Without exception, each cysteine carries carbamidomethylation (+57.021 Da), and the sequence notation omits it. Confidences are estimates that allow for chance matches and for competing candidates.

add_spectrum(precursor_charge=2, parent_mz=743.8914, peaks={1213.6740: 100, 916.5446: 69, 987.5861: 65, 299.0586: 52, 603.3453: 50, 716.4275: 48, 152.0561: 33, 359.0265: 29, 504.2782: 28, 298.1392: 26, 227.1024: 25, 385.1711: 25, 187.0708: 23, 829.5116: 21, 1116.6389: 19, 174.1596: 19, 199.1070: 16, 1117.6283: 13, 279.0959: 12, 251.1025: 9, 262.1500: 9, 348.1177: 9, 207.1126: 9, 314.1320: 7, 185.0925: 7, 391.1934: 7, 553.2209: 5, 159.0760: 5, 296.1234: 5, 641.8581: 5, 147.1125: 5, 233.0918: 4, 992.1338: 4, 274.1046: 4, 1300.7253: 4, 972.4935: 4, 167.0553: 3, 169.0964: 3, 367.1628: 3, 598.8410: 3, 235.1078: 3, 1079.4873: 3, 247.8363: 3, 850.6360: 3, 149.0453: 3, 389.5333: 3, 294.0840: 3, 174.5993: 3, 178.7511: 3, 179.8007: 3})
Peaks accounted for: 262.15 y2 | 391.19 y3 | 504.28 y4 | 603.35 y5 | 716.43 y6 | 829.51 y7 | 916.54 y8 | 987.59 y9 | 1116.64 y10 | 1213.67 y11 | 1300.73 y12 | 187.07 b2 | 274.10 b3 | 641.86 y12-H2O++ | 553.22 b6-H2O | 159.08 a2 | 185.09 int. SP | 199.11 int. PE-CO | 227.10 int. PE | 296.12 int. ESP-H2O | 298.14 int. PEA | 314.13 int. ESP | 385.17 int. SPEA
What it could be:
  GESPEASLLVLESR (very high, 99%)
Monoisotopic mass: 1485.7675 Da
Intensity explained: 70%
Cleavages seen: 11 of 13
Protein: RRM domain-containing protein (CELE_W05F2.6, Q9TYT7)
Precursor neutral mass: 1485.768 Da
Residues whose order the peaks leave open: G1-E2, S13-R14

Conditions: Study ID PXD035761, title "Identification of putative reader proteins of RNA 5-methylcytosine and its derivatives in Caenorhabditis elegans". Source organism: Caenorhabditis elegans. Whole-worm lysate pulldown with biotinylated modified RNA baits; TCEP reduction, iodoacetamide alkylation, Lys-C/trypsin digestion, C18 desalting; nano RP-LC (50 cm EASY-Spray C18, 4 h gradient) on Q Exactive, DDA top-15 HCD; MaxQuant, iBAQ. Enzyme used for proteolysis: trypsin. The peptides were measured on Q Exactive. These are deconvoluted peaks, so an ion of higher charge, the precursor included, can appear at its 1+ m/z.